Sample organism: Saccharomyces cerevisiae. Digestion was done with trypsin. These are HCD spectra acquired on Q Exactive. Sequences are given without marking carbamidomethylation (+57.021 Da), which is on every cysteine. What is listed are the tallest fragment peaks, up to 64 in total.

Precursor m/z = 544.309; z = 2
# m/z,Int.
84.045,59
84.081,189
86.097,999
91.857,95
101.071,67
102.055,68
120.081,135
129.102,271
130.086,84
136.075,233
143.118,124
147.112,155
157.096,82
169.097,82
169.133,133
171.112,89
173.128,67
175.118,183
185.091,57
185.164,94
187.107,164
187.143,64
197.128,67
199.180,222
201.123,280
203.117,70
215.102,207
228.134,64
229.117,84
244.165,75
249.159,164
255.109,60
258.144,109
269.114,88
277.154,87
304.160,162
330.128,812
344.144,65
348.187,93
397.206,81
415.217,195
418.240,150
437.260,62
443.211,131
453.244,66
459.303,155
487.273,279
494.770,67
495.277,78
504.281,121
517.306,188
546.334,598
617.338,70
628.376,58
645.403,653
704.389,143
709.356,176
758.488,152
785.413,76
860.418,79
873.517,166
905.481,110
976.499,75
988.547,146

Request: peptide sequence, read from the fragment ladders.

With m/z 544.309 and charge 2+, the precursor has a neutral mass of 1086.603 Da.

y series, read from the C-terminus, starting from water plus a proton (19.018):
y1 147.112: +128.094 = K
y(n) 459.303: +312.191 = tentatively R + R
y(n) 546.334: +87.031 = S
y(n) 645.403: +99.069 = V
y(n) 758.488: +113.085 = L/I
y(n) 873.517: +115.029 = D
y(n) 988.547: +115.030 = D
The whole peptide (MH+) lies 99.06 above the last y ion, matching V

Starting from a proton (1.007), the b series reads from the N-terminus:
b2 215.102: +214.095 = possibly D + V (order not shown)
b3 330.128: +115.026 = D
b4 443.211: +113.083 = L/I

Partial sequence: VDDLVS[gap 312.191]K. Any L could be I.

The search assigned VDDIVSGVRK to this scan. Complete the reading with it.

GVR weighs 312.191, for the gap of 312.191.
Total: 1086.603 Da calculated, 1086.603 Da from the precursor.

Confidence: secure, 99%
What each peak is:
  84.081 imm. K-NH3
  86.097 imm. L/I
  129.102 y1-H2O
  130.086 y1-NH3
  147.112 y1
  157.096 int. GV
  187.107 a2
  201.123 int. DI-CO
  215.102 b2
  229.117 int. DI
  330.128 b3
  344.144 int. DDI
  415.217 a4
  437.260 y8++
  443.211 b4
  459.303 y4
  494.770 y9++
  546.334 y5
  628.376 y6-NH3
  645.403 y6
  758.488 y7
  873.517 y8
  988.547 y9